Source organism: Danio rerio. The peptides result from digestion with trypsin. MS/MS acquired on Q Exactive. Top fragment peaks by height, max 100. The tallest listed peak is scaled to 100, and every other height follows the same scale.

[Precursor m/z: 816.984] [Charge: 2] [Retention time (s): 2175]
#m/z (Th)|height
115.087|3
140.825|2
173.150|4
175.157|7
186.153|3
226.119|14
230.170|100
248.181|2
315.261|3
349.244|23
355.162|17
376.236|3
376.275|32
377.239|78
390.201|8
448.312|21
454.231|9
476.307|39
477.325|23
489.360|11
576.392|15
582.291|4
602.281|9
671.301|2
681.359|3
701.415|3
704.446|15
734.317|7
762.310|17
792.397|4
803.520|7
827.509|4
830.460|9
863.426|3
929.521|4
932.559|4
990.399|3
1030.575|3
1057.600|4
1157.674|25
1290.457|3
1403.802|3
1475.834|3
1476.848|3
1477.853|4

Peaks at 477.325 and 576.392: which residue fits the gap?
Difference 99.067, in line with valine (V) (residue mass 99.068).

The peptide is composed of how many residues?
Number of residues: 10.

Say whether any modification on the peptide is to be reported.
Yes, this peptide carries a TMT 6/10/11-plex tag on the N-terminus and a TMT 6/10/11-plex tag on K10.

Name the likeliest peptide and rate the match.
  (+229.16)-FVPQEVQVTK(+229.16) 0.99

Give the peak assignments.
226.12,internal-PQ
230.17,whole tag
349.24,a1
355.16,internal-PQE
376.28,y1
377.24,b1
448.31,a2
454.23,internal-VPQE
476.31,b2
477.33,y2
576.39,y3
582.29,internal-PQEVQ
681.36,internal-PQEVQV
701.42,b4
704.45,y4
803.52,y5
830.46,b5
929.52,b6
932.56,y6
1057.60,b7
1157.67,y8

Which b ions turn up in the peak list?
b1, b2, b4, b5, b6 and b7.

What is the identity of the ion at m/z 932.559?
The peak at m/z 932.559 is y6: the last 6 residues (EVQVTK), charge 1+.

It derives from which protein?
Cytochrome b-c1 complex subunit 2, mitochondrial (uqcrc2b, Q6IQ59), residues 34 to 43.

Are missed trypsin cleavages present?
No missed cleavages.